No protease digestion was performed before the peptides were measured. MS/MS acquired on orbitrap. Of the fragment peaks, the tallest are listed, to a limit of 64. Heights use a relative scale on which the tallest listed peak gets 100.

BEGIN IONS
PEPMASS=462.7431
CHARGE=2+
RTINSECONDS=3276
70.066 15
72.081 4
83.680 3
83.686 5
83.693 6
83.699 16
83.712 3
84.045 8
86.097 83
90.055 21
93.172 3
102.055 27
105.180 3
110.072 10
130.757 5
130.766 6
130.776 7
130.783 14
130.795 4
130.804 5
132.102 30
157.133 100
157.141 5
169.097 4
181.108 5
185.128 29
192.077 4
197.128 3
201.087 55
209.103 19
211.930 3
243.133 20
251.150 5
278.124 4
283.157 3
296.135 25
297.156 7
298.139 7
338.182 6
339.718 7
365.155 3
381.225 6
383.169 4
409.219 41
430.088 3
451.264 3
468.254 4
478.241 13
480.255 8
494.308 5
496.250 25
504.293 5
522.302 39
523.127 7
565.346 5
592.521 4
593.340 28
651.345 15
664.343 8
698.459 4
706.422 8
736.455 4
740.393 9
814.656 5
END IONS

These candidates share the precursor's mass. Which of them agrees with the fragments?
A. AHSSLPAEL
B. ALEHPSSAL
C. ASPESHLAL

Select A (AHSSLPAEL). The number of matched b and y ions is 7 for A, 2 for B and 1 for C.

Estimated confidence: near certain
Identified fragments:
70.07  immonium P
84.05  immonium E-18
86.10  immonium L/I
102.06  immonium E
110.07  immonium H
132.10  y(1)
181.11  a(2)
209.10  b(2)
243.13  y(2)-18
278.12  b(3)-18
296.14  b(3)
297.16  b(6)(2+)
298.14  int. PAE
365.16  b(4)-18
383.17  b(4)
468.25  a(5)
478.24  b(5)-18
496.25  b(5)
664.34  b(7)